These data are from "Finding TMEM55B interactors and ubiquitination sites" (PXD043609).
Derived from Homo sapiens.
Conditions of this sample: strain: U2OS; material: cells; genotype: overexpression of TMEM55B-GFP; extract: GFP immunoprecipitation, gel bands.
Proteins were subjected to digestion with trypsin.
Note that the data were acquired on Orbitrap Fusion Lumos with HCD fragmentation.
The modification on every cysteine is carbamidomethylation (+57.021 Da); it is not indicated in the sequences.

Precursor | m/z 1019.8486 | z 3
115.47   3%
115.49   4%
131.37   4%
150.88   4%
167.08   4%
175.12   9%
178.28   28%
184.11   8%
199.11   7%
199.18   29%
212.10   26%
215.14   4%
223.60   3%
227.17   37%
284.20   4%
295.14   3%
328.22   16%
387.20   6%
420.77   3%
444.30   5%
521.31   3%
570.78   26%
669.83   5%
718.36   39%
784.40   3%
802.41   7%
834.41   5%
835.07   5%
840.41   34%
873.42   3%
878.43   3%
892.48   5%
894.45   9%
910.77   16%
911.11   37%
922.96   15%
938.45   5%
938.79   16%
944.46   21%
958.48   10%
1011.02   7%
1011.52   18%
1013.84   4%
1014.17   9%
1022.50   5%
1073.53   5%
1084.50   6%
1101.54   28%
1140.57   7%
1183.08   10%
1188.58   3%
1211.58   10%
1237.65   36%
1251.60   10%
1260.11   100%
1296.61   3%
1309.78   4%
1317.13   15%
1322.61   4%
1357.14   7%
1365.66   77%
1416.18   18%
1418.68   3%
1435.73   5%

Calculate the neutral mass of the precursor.
Evaluating 3 × (m/z − 1.00728) gives 3056.524 Da.

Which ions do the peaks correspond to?
m/z 175.12: y1
m/z 184.11: internal-PN-CO
m/z 199.11: internal-TP
m/z 199.18: a2
m/z 212.10: internal-PN
m/z 215.14: internal-LT
m/z 227.17: b2
m/z 328.22: b3
m/z 444.30: y3
m/z 521.31: b5-H2O
m/z 570.78: y9^2
m/z 669.83: y11^2
m/z 718.36: y12^2
m/z 802.41: y14^2
m/z 894.45: y16^2
m/z 910.77: y26^3
m/z 911.11: y26^3+i
m/z 922.96: y17^2
m/z 944.46: y27^3
m/z 958.48: y18^2
m/z 1013.84: parent-H2O^3
m/z 1014.17: parent-NH3^3
m/z 1022.50: y19^2
m/z 1101.54: y21^2
m/z 1140.57: y9
m/z 1183.08: y22^2
m/z 1211.58: y23^2
m/z 1251.60: y24-NH3^2
m/z 1260.11: y24^2
m/z 1317.13: y25^2
m/z 1357.14: y26-NH3^2
m/z 1365.66: y26^2
m/z 1416.18: y27^2
m/z 1418.68: y12-NH3
m/z 1435.73: y12

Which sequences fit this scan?
LLTPNPGYGTQAGPSPAPPTPPEEEDLRR
Estimated probability: 99%